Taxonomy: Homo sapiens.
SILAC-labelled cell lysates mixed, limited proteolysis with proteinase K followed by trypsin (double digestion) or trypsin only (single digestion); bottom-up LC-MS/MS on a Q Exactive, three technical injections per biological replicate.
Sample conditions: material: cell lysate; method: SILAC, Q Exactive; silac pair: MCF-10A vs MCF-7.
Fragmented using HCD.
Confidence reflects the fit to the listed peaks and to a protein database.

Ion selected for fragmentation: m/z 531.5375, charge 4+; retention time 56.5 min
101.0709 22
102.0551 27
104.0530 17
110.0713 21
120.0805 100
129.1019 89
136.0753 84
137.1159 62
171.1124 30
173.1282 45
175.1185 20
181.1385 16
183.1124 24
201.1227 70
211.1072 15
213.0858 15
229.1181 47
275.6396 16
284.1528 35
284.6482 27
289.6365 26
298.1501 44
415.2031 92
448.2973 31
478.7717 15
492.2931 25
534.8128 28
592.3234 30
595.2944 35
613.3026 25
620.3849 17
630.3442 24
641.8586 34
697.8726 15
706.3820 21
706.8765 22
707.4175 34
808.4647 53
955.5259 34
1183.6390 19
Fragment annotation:
mz,ion
102.0551,E immonium
120.0805,F immonium
171.1124,int. GL
173.1282,int. TV-28
175.1185,y1
183.1124,int. TV-18
201.1227,int. TV
211.1072,int. VE-18
229.1181,int. VE
298.1501,b6-18^2+
415.2031,b4
492.2931,y4
534.8128,y9^2+
592.3234,y10^2+
595.2944,b6-18
613.3026,b6
620.3849,y5
641.8586,y11^2+
697.8726,y12-17^2+
706.3820,y12^2+
707.4175,y6
808.4647,y7
955.5259,y8
1183.6390,y10
Top candidate: SRGNPTVEVDLFTSKGLFR
Chance of being right: 0.99
Chemical formula: C94H151N27O29 | Mass error: +1.8 ppm | Matched intensity: 63% | Bond coverage: 12 of 18 | From protein: Alpha-enolase (ENO1, P06733) | Position in protein: 14-32 | Taxon: Homo sapiens | Residues the ladder does not order: S1-N4, P5-T6, G16-F18